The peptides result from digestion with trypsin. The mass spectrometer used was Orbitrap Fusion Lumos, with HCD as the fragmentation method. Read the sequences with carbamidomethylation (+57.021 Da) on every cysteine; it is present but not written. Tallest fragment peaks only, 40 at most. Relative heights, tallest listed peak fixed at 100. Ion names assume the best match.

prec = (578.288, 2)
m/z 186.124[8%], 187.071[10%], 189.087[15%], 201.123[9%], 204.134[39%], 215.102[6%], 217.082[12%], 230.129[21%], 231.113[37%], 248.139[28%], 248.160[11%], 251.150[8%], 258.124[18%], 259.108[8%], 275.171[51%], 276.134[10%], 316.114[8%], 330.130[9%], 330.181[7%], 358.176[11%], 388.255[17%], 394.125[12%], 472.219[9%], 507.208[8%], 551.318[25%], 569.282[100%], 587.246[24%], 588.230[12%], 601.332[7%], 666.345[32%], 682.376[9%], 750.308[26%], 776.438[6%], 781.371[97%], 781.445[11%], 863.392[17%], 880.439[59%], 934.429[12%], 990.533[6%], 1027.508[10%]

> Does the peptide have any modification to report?
No, none to report.

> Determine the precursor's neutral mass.
The m/z less the proton mass (1.00728), all multiplied by 2, is 1154.561 Da.

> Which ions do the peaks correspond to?
y(2)-H2O+ (186.124), y(2)+ (204.134), int(VD) (215.102), a(2)+ (248.139), b(2)-H2O+ (258.124), b(2)-NH3+ (259.108), y(3)+ (275.171), b(2)+ (276.134), int(VDD) (330.130), b(3)-NH3+ (358.176), y(4)+ (388.255), int(DDY) (394.125), b(4)-H2O+ (472.219), int(DDYL) (507.208), y(5)+ (551.318), precursor-H2O++ (569.282), b(5)-H2O+ (587.246), b(5)-NH3+ (588.230), y(6)+ (666.345), b(6)-H2O+ (750.308), y(7)+ (781.371), b(7)-H2O+ (863.392), y(8)+ (880.439), b(8)-H2O+ (934.429), y(9)+ (1027.508)

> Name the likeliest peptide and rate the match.
#1 QFVDDYLAGK (99%)